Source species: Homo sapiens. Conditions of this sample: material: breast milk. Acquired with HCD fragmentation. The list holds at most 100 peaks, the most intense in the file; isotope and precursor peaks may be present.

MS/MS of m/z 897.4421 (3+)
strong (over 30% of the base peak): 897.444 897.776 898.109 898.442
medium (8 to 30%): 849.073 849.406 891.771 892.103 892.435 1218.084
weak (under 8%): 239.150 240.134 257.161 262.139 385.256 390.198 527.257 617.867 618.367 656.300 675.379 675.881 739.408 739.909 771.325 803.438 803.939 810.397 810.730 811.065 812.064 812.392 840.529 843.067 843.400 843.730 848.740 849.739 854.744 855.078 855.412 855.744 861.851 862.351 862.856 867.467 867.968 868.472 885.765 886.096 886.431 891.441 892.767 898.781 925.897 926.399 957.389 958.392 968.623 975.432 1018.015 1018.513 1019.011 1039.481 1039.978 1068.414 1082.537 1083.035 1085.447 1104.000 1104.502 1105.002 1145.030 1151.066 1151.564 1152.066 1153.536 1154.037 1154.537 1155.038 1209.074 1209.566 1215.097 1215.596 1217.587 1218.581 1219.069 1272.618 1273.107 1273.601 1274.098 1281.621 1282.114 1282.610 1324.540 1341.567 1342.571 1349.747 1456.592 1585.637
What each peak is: 239.150 [b2-H2O+], 240.134 [b2-NH3+], 257.161 [b2+], 262.139 [y2+], 385.256 [b3+], 390.198 [y3+], 527.257 [y4+], 617.867 [b10++], 618.367 [b10++ M+1], 656.300 [y5+], 675.379 [b11++], 675.881 [b11++ M+1], 739.408 [b12++], 739.909 [b12++ M+1], 771.325 [y6+], 803.438 [b13++], 803.939 [b13++ M+1], 840.529 [b7+], 854.744 [y21+++], 855.078 [y21+++ M+1], 855.412 [y21+++ M+2], 855.744 [y21+++ M+3], 861.851 [y14++], 862.351 [y14++ M+1], 862.856 [y14++ M+2], 867.467 [b14++], 867.968 [b14++ M+1], 868.472 [b14++ M+2], 891.441 [precursor-H2O+++], 891.771 [precursor-NH3+++], 892.103 [precursor-NH3+++ M+1], 892.435 [precursor-NH3+++ M+2], 892.767 [precursor-NH3+++ M+3], 897.444 [precursor+++], 897.776 [precursor+++ M+1], 898.109 [precursor+++ M+2], 898.442 [precursor+++ M+3], 925.897 [y15++], 926.399 [y15++ M+1], 957.389 [y8+], 958.392 [y8+ M+1], 968.623 [b8+], 975.432 [y16++], 1018.015 [b17++], 1018.513 [b17++ M+1], 1019.011 [b17++ M+2], 1039.481 [y17++], 1039.978 [y17++ M+1], 1068.414 [y9-NH3+], 1082.537 [b18++], 1083.035 [b18++ M+1], 1085.447 [y9+], 1104.000 [y18++], 1104.502 [y18++ M+1], 1105.002 [y18++ M+2], 1151.066 [b19++], 1151.564 [b19++ M+1], 1152.066 [b19++ M+2], 1153.536 [y19++], 1154.037 [y19++ M+1], 1154.537 [y19++ M+2], 1155.038 [y19++ M+3], 1209.074 [y20-NH3++], 1209.566 [y20-NH3++ M+1], 1215.097 [b20++], 1215.596 [b20++ M+1], 1217.587 [y20++], 1218.084 [y20++ M+1], 1218.581 [y20++ M+2], 1272.618 [b21++], 1273.107 [y21-NH3++], 1273.601 [y21-NH3++ M+1], 1274.098 [y21-NH3++ M+2], 1281.621 [y21++], 1282.114 [y21++ M+1], 1282.610 [y21++ M+2], 1324.540 [y11-NH3+], 1341.567 [y11+], 1342.571 [y11+ M+1], 1349.747 [b11+], 1456.592 [y12+], 1585.637 [y13+]
Top hit: KQKVEKVKHEDQQQGEDEHQDK
Assignment confidence: very strong
Other candidates: none in contention
Mods: none
Formula: C111H180N36O42
Calculated mass: 2689.3056 Da
Mass error: -0.4 ppm
Explained intensity: 90%
Protein match: Beta-casein (CSN2, P05814)
Protein's organism: Homo sapiens
Precursor neutral mass: 2689.304 Da
Stretches of unproven order: G15-E16